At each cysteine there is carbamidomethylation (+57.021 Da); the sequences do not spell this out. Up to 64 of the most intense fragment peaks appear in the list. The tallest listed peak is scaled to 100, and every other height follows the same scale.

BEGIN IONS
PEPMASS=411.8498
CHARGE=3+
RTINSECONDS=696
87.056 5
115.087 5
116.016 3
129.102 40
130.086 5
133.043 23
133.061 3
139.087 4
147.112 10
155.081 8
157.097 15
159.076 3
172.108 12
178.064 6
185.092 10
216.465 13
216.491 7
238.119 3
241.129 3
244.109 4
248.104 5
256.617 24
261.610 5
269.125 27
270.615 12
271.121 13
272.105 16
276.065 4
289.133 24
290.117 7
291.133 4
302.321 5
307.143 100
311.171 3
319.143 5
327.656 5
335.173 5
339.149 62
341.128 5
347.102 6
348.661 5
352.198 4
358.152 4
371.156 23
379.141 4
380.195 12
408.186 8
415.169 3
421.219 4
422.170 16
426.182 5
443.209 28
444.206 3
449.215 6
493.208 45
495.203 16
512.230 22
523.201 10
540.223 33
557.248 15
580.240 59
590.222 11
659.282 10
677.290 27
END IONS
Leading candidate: CKPGNPSADCK (prob. 0.99)
PTMs: only the fixed ones
Calculated monoisotopic mass: 1232.5278 Da
Mass error: -0.2 ppm
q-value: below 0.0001
Observed mass: 1232.528 Da
Identified fragments:
- 87.056: immonium N
- 129.102: y1-H2O
- 130.086: y1-NH3
- 133.043: a1
- 147.112: y1
- 155.081: PG internal
- 157.097: PS-CO internal
- 159.076: SA internal
- 185.092: PS internal
- 269.125: PGN internal
- 270.615: b5-NH3^2+
- 271.121: b2-H2O
- 272.105: b2-NH3
- 276.065: DC internal
- 289.133: b2
- 290.117: y2-NH3
- 307.143: y2
- 319.143: b6-NH3^2+
- 327.656: b6^2+
- 339.149: y6^2+
- 347.102: ADC internal
- 371.156: PSAD internal
- 422.170: y3
- 426.182: b4-NH3
- 443.209: b4
- 493.208: y4
- 540.223: b5-NH3
- 557.248: b5
- 580.240: y5
- 659.282: y6-H2O
- 677.290: y6

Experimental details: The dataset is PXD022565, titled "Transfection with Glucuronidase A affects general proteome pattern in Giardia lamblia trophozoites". This sample is of Giardia duodenalis assemblage B origin. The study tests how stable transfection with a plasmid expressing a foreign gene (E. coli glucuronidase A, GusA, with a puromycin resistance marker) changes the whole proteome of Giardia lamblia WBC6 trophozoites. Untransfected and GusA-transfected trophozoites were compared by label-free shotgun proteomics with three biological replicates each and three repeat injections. Sample details: strain: WBC6; material: trophozoites; genotype: wild type (untransfected); medium: modified TYI-S-33. Peptides were generated by digestion with trypsin. Peptides were fragmented with HCD and the spectra were recorded on Q Exactive HF.